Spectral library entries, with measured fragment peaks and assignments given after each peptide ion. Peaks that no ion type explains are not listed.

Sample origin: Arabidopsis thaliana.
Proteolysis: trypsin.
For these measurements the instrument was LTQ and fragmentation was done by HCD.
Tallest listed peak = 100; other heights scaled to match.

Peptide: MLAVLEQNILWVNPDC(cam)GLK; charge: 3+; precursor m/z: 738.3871
mz:104.053 ab:18 = imm. M, mz:129.102 ab:23 = y1-18, mz:147.113 ab:21 = y1, mz:159.091 ab:100 = imm. W, mz:217.137 ab:50 = a2,
mz:245.132 ab:36 = b2, mz:316.168 ab:34 = b3, mz:415.235 ab:18 = b4, mz:477.247 ab:21 = y4, mz:689.327 ab:70 = y6,
mz:803.369 ab:48 = y7, mz:899.467 ab:19 = b8, mz:902.434 ab:35 = y8, mz:1012.549 ab:17 = b9, mz:1088.515 ab:43 = y9,
mz:1201.599 ab:18 = y10
Reliability: firm

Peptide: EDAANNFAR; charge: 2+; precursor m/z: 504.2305
mz:102.055 ab:31 = a1, mz:120.081 ab:17 = imm. F, mz:175.119 ab:63 = y1, mz:217.082 ab:24 = a2, mz:227.066 ab:32 = b2-18,
mz:245.076 ab:38 = b2, mz:246.156 ab:47 = y2, mz:298.102 ab:63 = b3-18, mz:393.224 ab:29 = y3, mz:490.244 ab:20 = y4-17,
mz:507.266 ab:48 = y4, mz:604.277 ab:26 = y5-17, mz:621.310 ab:100 = y5, mz:692.346 ab:63 = y6, mz:763.381 ab:41 = y7
Reliability: firm